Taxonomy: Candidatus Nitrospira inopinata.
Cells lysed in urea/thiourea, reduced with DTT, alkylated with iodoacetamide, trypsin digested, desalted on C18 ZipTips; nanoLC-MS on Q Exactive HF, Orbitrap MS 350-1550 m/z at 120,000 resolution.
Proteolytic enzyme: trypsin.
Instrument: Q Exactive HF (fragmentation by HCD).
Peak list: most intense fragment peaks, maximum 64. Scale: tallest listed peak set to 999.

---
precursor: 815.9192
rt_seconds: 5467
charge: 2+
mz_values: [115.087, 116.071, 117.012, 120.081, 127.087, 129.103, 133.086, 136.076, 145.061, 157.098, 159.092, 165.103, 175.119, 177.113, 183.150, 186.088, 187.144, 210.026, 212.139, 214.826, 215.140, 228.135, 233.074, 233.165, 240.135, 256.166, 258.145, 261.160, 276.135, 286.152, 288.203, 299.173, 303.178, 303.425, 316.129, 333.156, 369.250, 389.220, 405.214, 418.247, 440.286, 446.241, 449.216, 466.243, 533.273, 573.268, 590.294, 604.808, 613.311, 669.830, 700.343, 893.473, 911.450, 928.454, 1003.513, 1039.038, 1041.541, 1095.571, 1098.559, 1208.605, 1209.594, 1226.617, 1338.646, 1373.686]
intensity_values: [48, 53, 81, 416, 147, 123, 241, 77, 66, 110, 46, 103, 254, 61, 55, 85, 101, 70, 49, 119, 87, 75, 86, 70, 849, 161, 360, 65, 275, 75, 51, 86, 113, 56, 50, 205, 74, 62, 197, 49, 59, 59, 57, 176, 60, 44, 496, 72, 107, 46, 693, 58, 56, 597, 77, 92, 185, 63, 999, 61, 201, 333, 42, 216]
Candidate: [Carbamyl]-TIFQGLIDSFYQR 90%
Modified residues: carbamylation on the N-terminus | Elemental formula: C75H111N19O22 | Calculated mass: 1629.8151 Da | Intensity explained: 75% | Protein match: Putative Signal peptide peptidase SppA (NITINOP_2880, A0A0S4KTS5) | Residues: 200-212 | Neutral mass: 1629.824 Da | Order not fixed by the main ion series: I7-D8
Matched peaks:
| m/z | ion |
|---|---|
| 1098.56 | y9 |
| 240.14 | b2-H2O |
| 700.34 | y5 |
| 928.45 | y7 |
| 590.29 | b5 |
| 120.08 | immonium F |
| 258.15 | b2 |
| 1226.62 | y10 |
| 276.14 | internal-FQ |
| 175.12 | y1 |
| 1373.69 | y11 |
| 333.16 | internal-FQG |
| 1209.59 | y10-NH3 |
| 405.21 | b3 |
| 1041.54 | y8 |
| 466.24 | y3 |
| 303.18 | y2 |
| 613.31 | y4 |
| 299.17 | internal-QGL |
| 186.09 | internal-QG |
| 136.08 | immonium Y |
| 286.15 | y2-NH3 |
| 604.81 | y10-H2O 2+ |
| 233.17 | internal-IF-CO |
| 145.06 | b1 |
| 261.16 | internal-IF |
| 389.22 | internal-IFQ |
| 1208.61 | y10-H2O |
| 533.27 | b4 |
| 446.24 | internal-IFQG |
| 449.22 | y3-NH3 |
| 573.27 | b5-NH3 |